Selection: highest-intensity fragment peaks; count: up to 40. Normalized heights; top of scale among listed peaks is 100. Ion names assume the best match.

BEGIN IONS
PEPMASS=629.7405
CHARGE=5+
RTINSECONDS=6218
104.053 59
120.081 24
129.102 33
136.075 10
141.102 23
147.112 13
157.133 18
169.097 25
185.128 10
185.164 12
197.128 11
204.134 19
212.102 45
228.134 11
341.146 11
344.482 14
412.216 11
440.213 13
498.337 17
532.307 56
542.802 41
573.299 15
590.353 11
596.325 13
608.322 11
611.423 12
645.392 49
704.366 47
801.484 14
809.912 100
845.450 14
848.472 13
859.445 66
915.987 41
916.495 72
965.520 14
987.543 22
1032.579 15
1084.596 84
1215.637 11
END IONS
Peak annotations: 147.112 y1 | 204.134 y2 | 532.307 y5 | 645.392 y6 | 801.484 y8 | 987.543 y10 | 1084.596 y11 | 542.802 y11(2+) | 1215.637 y12 | 608.322 y12(2+) | 845.450 y24(3+) | 596.325 b10(2+) | 704.366 b12(2+) | 809.912 b14(2+) | 859.445 b15(2+) | 573.299 b15(3+) | 915.987 b16(2+) | 965.520 b17(2+) | 129.102 y1-H2O | 848.472 b7-H2O | 141.102 PA-CO internal | 169.097 PA internal | 212.102 PN internal | 341.146 PADG internal | 440.213 PADGV internal | 104.053 immonium M | 916.495 b16(2+) isotope
Peptide call: PLRDEVRPIDTDPNVLVMPADGVISQLGK
Chance of being right: 0.99
Modifications: none
Chemical formula: C137H230N38O44S
Calculated mass: 3143.6649 Da
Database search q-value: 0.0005
Measured neutral mass: 3143.666 Da

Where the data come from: Conditions of this sample: material: cell-free expression reaction (PURE system); time: 16 h at 37 °C; extract: tryptic digest. The protease used was trypsin. The measurements were made on Q Exactive.